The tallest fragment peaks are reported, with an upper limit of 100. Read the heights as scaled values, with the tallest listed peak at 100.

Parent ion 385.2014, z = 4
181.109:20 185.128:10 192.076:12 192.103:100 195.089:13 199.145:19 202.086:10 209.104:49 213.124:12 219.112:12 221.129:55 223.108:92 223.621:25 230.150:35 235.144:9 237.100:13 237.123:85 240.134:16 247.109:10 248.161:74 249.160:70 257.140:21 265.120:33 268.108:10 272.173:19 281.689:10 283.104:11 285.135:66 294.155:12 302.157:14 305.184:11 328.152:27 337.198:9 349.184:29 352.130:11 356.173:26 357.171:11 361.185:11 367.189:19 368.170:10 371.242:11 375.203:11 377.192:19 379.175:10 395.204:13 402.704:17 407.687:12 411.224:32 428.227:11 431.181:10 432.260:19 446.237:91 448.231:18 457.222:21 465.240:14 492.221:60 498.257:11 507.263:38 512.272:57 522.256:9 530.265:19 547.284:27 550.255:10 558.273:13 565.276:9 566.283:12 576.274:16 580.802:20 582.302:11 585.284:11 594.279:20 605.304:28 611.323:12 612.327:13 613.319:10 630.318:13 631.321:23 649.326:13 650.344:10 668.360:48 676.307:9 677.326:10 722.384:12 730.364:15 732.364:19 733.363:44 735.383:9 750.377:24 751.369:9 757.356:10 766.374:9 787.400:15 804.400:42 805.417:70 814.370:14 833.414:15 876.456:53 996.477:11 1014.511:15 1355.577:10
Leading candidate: IYTFHAHGVTYTK [0.99]
Mods: none; Formula: C73H104N18O19; Calculated monoisotopic mass: 1536.7725 Da; Share of listed intensity explained: 30%; Cleavages seen: 9 of 12; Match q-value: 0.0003; Observed mass: 1536.776 Da
Peak labels:
- 248.16: y2
- 411.22: y3
- 512.27: y4
- 668.36: y6
- 805.42: y7
- 876.46: y8
- 507.26: y9++
- 580.80: y10++
- 631.32: y11++
- 733.36: b6
- 367.19: b6++
- 230.15: y2-H2O
- 650.34: y6-H2O
- 787.40: y7-H2O
- 996.48: y9-NH3
- 498.26: y9-H2O++
- 249.16: a2
- 294.16: internal HGV
- 356.17: internal FHA
- 395.20: internal HGVT
- 457.22: internal TFHA

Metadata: Digestion protease: trypsin. MS2 spectra: HCD, acquired on Q Exactive.